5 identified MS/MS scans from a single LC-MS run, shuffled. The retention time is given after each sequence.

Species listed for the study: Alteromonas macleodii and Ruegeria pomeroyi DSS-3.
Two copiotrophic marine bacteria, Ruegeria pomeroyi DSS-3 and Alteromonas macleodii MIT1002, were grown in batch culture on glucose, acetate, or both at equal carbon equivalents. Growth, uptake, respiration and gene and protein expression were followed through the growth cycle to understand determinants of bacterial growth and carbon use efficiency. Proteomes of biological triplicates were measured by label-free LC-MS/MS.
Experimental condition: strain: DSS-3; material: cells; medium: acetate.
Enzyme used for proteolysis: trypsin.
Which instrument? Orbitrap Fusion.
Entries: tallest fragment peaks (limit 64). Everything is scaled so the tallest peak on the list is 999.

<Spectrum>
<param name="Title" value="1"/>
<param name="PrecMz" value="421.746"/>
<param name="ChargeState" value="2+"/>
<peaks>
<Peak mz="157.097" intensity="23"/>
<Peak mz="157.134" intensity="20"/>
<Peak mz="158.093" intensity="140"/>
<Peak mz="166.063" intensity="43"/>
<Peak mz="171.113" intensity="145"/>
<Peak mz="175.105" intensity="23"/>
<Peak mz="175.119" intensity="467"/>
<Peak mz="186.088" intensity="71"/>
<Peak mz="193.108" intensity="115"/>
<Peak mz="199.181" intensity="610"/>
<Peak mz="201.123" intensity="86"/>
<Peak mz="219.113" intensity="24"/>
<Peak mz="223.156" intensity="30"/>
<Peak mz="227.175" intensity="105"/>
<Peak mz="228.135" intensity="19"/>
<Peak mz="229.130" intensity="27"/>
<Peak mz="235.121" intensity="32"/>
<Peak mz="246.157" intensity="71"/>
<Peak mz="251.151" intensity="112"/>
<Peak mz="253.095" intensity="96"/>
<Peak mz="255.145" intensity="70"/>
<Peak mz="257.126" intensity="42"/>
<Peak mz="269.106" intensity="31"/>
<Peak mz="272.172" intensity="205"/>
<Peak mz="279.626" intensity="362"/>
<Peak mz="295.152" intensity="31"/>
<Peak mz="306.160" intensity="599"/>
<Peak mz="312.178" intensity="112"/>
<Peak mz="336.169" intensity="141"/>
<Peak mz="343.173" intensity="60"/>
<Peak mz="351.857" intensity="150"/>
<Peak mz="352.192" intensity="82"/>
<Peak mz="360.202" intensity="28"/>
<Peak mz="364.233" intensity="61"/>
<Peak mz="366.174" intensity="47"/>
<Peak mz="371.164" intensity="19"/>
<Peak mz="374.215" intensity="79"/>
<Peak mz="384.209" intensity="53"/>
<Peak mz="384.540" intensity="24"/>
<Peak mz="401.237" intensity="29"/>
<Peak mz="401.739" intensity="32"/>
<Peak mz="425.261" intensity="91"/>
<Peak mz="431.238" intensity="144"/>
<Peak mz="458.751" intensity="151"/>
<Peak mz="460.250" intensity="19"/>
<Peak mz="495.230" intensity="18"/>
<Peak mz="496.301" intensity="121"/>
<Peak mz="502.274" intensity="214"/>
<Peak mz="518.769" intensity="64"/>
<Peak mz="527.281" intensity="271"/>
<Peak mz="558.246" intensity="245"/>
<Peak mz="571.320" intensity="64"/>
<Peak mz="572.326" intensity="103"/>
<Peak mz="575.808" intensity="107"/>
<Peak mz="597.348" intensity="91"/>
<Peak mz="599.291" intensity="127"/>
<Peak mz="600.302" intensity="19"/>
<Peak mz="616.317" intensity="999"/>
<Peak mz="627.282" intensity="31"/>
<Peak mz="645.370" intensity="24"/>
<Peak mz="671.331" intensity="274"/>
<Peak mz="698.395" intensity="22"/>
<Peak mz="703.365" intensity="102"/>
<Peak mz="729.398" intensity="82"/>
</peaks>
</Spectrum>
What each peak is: y1 +R at 175.119; y2 +A at 246.157; y3 +N at 360.202; y4 +A at 431.238; y5 +A at 502.274; y6 +N at 616.317; y7 +I at 729.398; b2 +LI at 227.175; y1-NH3 at 158.093; y2-NH3 at 229.130; y3-NH3 at 343.173; y6-NH3 at 599.291; a2 at 199.181; int. NAA at 257.126
Call: LINAANAR
Estimated confidence: very strong
RT: 38.7 min

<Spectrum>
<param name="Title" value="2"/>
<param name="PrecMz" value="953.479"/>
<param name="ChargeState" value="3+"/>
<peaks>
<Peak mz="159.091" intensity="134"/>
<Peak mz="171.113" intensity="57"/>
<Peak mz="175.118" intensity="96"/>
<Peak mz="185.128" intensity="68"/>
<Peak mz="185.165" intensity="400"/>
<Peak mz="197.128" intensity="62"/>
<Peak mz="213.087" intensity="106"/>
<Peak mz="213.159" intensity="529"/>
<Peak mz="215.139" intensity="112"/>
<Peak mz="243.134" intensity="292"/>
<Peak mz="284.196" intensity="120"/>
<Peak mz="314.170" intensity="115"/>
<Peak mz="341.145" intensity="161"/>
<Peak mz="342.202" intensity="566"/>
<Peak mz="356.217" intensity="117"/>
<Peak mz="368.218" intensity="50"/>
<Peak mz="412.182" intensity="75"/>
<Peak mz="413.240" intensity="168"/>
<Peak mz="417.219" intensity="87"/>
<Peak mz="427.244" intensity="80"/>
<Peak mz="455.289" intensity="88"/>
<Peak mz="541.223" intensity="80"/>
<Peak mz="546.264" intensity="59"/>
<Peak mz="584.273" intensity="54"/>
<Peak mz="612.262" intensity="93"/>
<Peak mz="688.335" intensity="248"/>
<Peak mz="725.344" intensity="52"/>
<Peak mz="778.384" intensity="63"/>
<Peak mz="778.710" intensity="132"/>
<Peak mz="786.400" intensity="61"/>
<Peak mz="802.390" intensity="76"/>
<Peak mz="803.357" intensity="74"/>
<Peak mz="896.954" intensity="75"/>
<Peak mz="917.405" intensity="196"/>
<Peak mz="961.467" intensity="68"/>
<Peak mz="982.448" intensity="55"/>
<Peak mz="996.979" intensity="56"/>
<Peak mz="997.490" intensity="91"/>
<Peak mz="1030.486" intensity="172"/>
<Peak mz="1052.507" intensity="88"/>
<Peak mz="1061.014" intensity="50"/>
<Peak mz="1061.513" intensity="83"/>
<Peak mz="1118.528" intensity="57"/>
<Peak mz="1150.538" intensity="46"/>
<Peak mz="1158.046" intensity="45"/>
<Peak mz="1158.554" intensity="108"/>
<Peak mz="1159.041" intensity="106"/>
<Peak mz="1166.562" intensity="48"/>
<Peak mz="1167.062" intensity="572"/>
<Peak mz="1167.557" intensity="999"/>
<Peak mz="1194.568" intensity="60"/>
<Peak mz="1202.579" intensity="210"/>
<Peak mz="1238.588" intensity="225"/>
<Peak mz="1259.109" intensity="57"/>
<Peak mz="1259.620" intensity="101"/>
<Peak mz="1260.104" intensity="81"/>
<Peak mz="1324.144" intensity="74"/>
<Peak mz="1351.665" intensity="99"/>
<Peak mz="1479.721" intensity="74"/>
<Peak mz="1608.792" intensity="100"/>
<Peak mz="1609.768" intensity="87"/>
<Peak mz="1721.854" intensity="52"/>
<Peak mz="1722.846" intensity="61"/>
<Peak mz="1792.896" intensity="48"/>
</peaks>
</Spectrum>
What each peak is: y1 +R at 175.118; y3 +NQ at 417.219; y4 +E at 546.264; y6 +AA at 688.335; y7 +D at 803.357; y8 +N at 917.405; y9 +L at 1030.486; y10 +H at 1167.557; y10^2 at 584.273; y11 +A at 1238.588; y12 +L at 1351.665; y13 +Q at 1479.721; y14 +E at 1608.792; y15 +L at 1721.854; y16 +A at 1792.896; y16^2 at 896.954; y17^2 +E at 961.467; y18^2 +A at 996.979; y19^2 +Q at 1061.014; y20^2 +D at 1118.528; y21^2 +P at 1167.062; y22^2 +A at 1202.579; y23^2 +I at 1259.109; b2 +VL at 213.159; b3 +E at 342.202; b4 +I at 455.289; y10-NH3 at 1150.538; y19-NH3^2 at 1052.507; y21-H2O^2 at 1158.046; y21-NH3^2 at 1158.554; a2 at 185.165; int. IA at 185.128; int. PD at 213.087; int. LE-CO at 215.139; int. LE at 243.134; int. EIA at 314.170; int. PDQ at 341.145; int. LEI at 356.217; int. APDQ at 412.182; int. PDQAE at 541.223; int. PDQAEA at 612.262; y19^2 isotope at 1061.513; y23^2 isotope at 1259.620; y15 isotope at 1722.846
Call: VLEIAPDQAEALEQLAHLNDAAENQR
Estimated confidence: very strong
RT: 119.8 min

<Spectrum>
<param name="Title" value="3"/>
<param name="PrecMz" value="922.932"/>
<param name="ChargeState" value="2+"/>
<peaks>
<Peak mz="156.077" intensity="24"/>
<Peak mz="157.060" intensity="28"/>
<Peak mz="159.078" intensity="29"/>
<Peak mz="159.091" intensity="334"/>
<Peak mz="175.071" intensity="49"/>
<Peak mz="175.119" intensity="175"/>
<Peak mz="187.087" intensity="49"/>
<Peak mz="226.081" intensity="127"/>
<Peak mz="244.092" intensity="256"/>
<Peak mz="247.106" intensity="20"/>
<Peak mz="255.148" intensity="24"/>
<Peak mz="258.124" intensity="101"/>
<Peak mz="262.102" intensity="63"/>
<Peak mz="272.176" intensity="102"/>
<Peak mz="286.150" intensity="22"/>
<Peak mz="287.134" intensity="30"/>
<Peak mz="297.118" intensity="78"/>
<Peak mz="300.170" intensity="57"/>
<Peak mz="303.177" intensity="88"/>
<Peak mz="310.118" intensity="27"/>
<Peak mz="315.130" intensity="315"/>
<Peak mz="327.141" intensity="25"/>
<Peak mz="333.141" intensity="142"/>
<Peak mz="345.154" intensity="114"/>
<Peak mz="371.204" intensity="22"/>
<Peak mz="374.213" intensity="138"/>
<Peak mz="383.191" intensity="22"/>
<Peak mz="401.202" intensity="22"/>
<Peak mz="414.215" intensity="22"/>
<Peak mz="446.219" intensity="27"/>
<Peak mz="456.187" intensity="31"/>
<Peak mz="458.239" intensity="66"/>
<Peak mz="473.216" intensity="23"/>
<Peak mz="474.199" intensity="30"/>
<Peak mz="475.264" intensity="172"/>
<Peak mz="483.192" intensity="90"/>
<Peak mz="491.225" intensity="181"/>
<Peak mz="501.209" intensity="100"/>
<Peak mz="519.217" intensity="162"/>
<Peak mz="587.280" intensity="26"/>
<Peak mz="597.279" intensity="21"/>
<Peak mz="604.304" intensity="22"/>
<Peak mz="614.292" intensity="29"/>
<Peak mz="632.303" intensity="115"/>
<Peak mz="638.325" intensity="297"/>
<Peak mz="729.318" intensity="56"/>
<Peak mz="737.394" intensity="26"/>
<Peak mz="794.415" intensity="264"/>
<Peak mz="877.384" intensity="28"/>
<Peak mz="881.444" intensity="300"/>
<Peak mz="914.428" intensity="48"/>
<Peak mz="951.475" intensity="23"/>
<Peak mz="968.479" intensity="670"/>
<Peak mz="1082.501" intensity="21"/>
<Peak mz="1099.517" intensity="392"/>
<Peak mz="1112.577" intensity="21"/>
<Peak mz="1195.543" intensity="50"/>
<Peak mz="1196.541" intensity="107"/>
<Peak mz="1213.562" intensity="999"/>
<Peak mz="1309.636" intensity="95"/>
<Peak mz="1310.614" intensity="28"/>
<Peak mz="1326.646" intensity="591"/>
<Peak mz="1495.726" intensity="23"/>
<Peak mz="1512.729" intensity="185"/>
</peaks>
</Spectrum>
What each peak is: y1 +R at 175.119; y2 +Q at 303.177; y3 +A at 374.213; y4 +T at 475.264; y5 +Y at 638.325; y6 +V at 737.394; y7 +G at 794.415; y8 +S at 881.444; y9 +S at 968.479; y10 +M at 1099.517; y11 +N at 1213.562; y12 +L at 1326.646; y13 +W at 1512.729; b2 +SS at 175.071; b3 +S at 262.102; b4 +A at 333.141; b5 +W at 519.217; b6 +L at 632.303; b8 +NM at 877.384; y2-NH3 at 286.150; y4-NH3 at 458.239; y10-NH3 at 1082.501; y11-H2O at 1195.543; y11-NH3 at 1196.541; b2-H2O at 157.060; b3-H2O at 244.092; b4-H2O at 315.130; b5-H2O at 501.209; b6-H2O at 614.292; b7-NH3 at 729.318; a5 at 491.225; a6 at 604.304; int. SA at 159.078; int. AW at 258.124; int. WL-CO at 272.176; int. WL at 300.170; int. SAW at 345.154; int. AWL at 371.204; int. WLN at 414.215; W immonium at 159.091
Call: SSSAWLNMSSGVYTAQR
Estimated confidence: very strong
RT: 97.3 min

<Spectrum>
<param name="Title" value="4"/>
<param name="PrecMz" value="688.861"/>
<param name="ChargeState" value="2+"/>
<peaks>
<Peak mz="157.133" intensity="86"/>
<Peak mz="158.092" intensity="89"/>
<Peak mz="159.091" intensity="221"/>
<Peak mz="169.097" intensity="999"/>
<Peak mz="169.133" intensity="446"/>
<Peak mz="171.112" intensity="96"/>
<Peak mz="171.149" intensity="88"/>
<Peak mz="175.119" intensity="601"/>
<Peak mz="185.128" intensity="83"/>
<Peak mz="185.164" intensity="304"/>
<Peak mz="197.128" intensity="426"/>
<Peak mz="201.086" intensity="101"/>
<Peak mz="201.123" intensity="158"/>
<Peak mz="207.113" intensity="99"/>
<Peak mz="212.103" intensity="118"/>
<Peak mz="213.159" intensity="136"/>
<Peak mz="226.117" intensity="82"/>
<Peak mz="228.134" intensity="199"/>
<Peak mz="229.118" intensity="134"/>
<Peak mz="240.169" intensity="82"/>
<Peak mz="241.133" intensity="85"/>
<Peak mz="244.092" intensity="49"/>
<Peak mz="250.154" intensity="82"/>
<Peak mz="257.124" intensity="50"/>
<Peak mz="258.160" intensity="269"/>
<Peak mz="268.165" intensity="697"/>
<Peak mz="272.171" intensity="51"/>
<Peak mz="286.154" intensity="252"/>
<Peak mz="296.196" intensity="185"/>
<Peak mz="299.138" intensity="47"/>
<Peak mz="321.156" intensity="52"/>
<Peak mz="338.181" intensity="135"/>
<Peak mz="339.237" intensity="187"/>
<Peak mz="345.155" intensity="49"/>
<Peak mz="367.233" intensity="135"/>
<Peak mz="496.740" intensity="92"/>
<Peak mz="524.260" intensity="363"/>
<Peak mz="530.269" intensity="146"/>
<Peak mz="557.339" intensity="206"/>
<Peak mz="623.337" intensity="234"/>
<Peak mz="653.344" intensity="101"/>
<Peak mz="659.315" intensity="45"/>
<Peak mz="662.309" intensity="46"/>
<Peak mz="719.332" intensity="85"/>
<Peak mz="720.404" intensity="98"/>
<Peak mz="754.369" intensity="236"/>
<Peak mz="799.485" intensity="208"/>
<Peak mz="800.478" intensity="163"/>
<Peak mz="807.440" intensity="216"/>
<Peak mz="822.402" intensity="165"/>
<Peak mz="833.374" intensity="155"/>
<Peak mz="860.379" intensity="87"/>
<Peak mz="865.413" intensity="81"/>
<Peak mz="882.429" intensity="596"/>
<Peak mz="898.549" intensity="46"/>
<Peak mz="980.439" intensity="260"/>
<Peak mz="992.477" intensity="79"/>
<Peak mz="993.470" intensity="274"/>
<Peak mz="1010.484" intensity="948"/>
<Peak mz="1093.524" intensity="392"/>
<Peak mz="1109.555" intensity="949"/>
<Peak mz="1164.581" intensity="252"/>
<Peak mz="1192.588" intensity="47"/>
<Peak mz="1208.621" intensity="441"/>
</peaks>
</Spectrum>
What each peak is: y1 +R at 175.119; y2 +Y at 338.181; y3 +W at 524.260; y5 +MV at 754.369; y6 +Q at 882.429; y7 +Q at 1010.484; y8 +V at 1109.555; y9 +V at 1208.621; y10^2 +P at 653.344; b2 +AP at 169.097; b3 +V at 268.165; b4 +V at 367.233; y1-NH3 at 158.092; y2-NH3 at 321.156; b3-H2O at 250.154; a3 at 240.169; a4 at 339.237; int. PV-CO at 169.133; int. PV at 197.128; int. VQ at 228.134; int. QQ at 257.124; int. PVV at 296.196; W immonium at 159.091
Call: APVVQQMVWYR
Estimated confidence: very strong
Likely also present: WVIFNGEAEASR (2+), giving b2 at 286.154; y6 at 662.309; y7 at 719.332; y8 at 833.374; y9 at 980.439; y10 at 1093.524; y11 at 1192.588
RT: 94.5 min

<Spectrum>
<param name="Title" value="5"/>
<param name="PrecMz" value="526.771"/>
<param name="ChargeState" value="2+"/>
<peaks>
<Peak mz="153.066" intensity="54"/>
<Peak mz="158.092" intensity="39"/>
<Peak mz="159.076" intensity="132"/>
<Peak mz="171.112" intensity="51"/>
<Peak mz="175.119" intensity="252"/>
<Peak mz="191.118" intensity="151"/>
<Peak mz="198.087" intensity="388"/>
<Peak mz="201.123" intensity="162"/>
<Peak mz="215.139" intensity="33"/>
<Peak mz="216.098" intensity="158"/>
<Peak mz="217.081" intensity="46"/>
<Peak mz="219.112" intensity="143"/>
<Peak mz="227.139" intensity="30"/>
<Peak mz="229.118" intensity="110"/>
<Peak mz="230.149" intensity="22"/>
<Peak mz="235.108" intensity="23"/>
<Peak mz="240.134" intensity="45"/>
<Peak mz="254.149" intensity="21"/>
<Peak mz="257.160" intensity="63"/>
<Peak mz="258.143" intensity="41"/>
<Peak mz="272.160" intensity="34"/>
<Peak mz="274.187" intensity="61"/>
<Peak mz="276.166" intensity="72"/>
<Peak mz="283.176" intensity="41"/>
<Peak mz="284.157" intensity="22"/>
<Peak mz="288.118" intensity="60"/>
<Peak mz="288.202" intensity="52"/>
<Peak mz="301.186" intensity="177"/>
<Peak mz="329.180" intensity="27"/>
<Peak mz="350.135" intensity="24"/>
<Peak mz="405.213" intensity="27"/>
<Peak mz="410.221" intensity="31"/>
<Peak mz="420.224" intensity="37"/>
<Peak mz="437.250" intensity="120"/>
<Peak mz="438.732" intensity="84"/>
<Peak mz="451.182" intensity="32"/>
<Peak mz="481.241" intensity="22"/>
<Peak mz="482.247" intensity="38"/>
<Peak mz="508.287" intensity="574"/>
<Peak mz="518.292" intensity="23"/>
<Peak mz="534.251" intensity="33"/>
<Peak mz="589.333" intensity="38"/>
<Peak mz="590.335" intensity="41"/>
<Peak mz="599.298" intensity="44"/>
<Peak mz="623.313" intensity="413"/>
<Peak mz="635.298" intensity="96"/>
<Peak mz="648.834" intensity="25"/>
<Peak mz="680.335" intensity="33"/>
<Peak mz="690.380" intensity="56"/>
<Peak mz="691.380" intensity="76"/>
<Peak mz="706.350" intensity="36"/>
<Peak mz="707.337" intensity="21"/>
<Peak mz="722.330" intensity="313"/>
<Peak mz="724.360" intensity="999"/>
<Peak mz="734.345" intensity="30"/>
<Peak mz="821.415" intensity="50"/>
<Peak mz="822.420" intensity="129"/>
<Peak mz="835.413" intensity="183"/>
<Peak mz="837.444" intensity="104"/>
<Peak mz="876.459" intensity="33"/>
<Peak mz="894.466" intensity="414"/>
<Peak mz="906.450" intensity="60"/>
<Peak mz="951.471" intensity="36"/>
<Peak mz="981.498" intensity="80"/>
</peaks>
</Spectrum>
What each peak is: y1 +R at 175.119; y2 +V at 274.187; y3 +Y at 437.250; y4 +A at 508.287; y5 +D at 623.313; y6 +T at 724.360; y7 +L at 837.444; y8 +G at 894.466; y9 +S at 981.498; b2 +AS at 159.076; b3 +G at 216.098; b4 +L at 329.180; y1-NH3 at 158.092; y2-NH3 at 257.160; y3-NH3 at 420.224; y6-H2O at 706.350; y6-NH3 at 707.337; y7-H2O^2 at 410.221; y8-H2O at 876.459; y8-H2O^2 at 438.732; y9-H2O^2 at 482.247; b3-H2O at 198.087; a4 at 301.186; int. GL at 171.112; int. LT at 215.139; int. TD at 217.081; int. AY at 235.108; int. SGL-H2O at 240.134; int. GLT-H2O at 254.149; int. SGL at 258.143; int. GLT at 272.160; int. TDA at 288.118; int. DAY at 350.135; int. TDAY at 451.182
Call: ASGLTDAYVR
Estimated confidence: very strong
Likely also present: FAISTEETR (2+), giving b2 at 219.112; y2 at 276.166; y4 at 534.251; y5 at 635.298; y6 at 722.330; y7 at 835.413; y8 at 906.450
RT: 60.9 min